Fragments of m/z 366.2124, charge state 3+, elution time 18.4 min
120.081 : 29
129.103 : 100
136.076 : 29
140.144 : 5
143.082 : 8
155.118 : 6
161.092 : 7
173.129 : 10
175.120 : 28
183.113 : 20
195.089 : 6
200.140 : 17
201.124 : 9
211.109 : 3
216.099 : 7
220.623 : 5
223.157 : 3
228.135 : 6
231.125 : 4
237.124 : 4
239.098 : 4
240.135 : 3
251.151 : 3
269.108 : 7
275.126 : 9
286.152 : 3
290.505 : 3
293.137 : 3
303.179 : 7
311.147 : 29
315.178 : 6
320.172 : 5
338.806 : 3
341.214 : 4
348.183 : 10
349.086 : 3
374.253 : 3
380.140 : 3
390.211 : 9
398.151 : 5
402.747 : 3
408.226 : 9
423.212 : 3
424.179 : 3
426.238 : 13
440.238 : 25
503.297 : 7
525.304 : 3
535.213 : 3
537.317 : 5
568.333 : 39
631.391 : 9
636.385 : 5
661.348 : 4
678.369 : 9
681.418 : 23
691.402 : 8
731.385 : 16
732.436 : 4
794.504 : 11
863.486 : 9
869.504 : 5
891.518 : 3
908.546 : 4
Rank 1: STNLIKHQR [strong, 95%]
PTMs: none; Molecular formula: C46H81N17O14; Precursor mass error: +0.4 ppm; Share of listed intensity explained: 25%; Cleavages seen: 7 of 8; Source protein: Zinc finger protein 629 (ZNF629, Q9UEG4); Measured neutral mass: 1095.615 Da; Order taken from the database: S1-T2
Peak labels:
a2 161.092
y1 175.120
y3++ 220.623
y2-NH3 286.152
y2 303.179
y5++ 341.214
y3-NH3 423.212
y3 440.238
y4 568.333
y5 681.418
y6 794.504
y7-NH3 891.518
y7 908.546

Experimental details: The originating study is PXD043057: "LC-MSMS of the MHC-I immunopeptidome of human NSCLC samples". The sample derives from Homo sapiens. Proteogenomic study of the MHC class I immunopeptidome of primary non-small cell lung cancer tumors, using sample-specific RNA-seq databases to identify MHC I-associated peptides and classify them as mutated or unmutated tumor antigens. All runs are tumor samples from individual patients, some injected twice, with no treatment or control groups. Conditions of this sample: material: lung tumor tissue; clinical group: non-small cell lung carcinoma; extract: MHC class I immunoprecipitation (W6/32), eluted peptides. Enzyme field: none; sample not digested. Instrument = orbitrap.